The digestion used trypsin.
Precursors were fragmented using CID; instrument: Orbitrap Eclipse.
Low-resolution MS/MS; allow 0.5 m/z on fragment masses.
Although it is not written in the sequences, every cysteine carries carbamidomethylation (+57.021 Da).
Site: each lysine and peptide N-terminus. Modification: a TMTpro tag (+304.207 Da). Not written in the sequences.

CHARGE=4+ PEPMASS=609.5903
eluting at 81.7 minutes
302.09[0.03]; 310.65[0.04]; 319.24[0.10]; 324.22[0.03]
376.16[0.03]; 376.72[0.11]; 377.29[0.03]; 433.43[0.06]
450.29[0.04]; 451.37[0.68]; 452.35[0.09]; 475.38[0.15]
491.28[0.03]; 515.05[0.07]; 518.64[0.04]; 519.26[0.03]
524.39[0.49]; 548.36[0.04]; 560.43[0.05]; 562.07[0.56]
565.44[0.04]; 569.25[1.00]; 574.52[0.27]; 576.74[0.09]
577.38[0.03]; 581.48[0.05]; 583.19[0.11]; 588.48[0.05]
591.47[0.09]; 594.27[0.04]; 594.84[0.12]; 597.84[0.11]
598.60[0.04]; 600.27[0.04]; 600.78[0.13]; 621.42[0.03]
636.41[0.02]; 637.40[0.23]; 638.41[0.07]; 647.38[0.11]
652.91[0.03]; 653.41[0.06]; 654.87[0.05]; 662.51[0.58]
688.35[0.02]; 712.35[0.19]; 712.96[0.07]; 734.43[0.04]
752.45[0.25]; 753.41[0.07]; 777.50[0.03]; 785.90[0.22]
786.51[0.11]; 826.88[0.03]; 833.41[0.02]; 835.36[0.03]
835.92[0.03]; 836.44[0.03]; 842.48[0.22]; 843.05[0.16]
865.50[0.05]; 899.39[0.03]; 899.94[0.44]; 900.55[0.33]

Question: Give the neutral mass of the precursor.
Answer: It comes to 2434.332 Da, via (m/z − 1.00728) × 4.

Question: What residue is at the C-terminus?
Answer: K (lysine).

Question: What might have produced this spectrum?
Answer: ADGVDKNDFLDWK (99%)

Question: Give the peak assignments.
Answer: 451.37 -> y1+ | 637.40 -> y2+ | 319.24 -> y2++ | 752.45 -> y3+ | 376.72 -> y3++ | 865.50 -> y4+ | 621.42 -> y7++ | 491.28 -> b2+ | 548.36 -> b3+ | 647.38 -> b4+ | 597.84 -> b6++ | 654.87 -> b7++ | 712.35 -> b8++ | 785.90 -> b9++ | 842.48 -> b10++ | 899.94 -> b11++ | 452.35 -> y1+ iso1 | 638.41 -> y2+ iso1 | 753.41 -> y3+ iso1

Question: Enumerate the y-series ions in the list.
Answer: y1, y2, y3, y4 and y7.

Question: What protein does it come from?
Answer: Putative sugar binding secreted protein (KY5_2940, A0A291Q8S2), residues 133 to 145.

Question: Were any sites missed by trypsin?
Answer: Missed cleavages: 1; C-terminal to K6.